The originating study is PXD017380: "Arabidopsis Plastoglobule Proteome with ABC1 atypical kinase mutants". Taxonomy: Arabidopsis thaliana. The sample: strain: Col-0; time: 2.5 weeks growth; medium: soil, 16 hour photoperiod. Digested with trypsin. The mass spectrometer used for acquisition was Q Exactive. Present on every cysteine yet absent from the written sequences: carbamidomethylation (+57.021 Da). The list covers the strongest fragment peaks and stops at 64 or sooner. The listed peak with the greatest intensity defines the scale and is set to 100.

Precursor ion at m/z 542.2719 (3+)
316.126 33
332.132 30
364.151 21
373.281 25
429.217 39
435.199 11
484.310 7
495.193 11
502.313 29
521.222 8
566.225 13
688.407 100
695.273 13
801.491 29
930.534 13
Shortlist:
* MAEYAEELWELLK (prob. 99%)
Mods: none; Chemical formula: C75H113N15O23S; Calculated mass: 1623.7854 Da; Precursor error: +5.2 ppm; Intensity explained: 77%; Backbone bonds with an ion: 7 of 12; Neutral mass: 1623.794 Da
Fragment annotation: 688.407 [y5]; 429.217 [internal ELW]; 332.132 [b3]; 801.491 [y6]; 373.281 [y3]; 364.151 [internal AEY]; 930.534 [y7]; 566.225 [b5]; 695.273 [b6]; 495.193 [b4]